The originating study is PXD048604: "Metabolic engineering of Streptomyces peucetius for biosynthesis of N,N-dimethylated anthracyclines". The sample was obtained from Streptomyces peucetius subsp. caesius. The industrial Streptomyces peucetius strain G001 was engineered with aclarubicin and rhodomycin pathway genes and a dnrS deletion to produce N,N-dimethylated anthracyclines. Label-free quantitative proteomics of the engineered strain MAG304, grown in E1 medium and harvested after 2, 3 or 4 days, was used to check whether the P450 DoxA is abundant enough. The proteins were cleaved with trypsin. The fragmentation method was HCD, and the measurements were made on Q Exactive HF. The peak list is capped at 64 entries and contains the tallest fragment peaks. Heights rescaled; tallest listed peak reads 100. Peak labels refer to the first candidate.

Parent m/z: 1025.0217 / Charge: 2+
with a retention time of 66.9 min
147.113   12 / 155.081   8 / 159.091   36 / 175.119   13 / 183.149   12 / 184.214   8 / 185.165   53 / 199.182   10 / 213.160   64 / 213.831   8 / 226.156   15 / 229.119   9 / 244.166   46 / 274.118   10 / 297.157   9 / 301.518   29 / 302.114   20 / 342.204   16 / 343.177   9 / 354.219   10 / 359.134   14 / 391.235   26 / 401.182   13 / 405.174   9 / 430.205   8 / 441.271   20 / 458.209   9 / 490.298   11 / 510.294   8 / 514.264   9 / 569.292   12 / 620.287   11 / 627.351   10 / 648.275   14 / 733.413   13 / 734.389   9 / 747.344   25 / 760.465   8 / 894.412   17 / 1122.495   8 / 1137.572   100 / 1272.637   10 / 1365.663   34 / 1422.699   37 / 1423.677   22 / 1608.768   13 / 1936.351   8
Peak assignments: y1 147.11; GP internal 155.08; imm(W) 159.09; a2 185.17; b2 213.16; y2-H2O 226.16; ID internal 229.12; y2 244.17; DW-CO internal 274.12; DW internal 302.11; LID internal 342.20; GWV internal 343.18; DWG internal 359.13; y3 391.24; b4 441.27; y4 490.30; y10++ 569.29; b5 627.35; PGSYGW internal 648.28; y6 733.41; y10 1137.57; y12 1365.66; y13 1422.70; y14 1608.77
Candidate sequences:
1. VLIDWGPMPGSYGWVFPK (almost certain)
Monoisotopic mass: 2048.0230 Da
Matched intensity: 69%
Bonds covered: 10 of 17
Protein match: Geranylgeranyl reductase family protein (OGH68_04190, A0ABY6I3Z7)
Taxon: Streptomyces peucetius
Precursor neutral mass: 2048.029 Da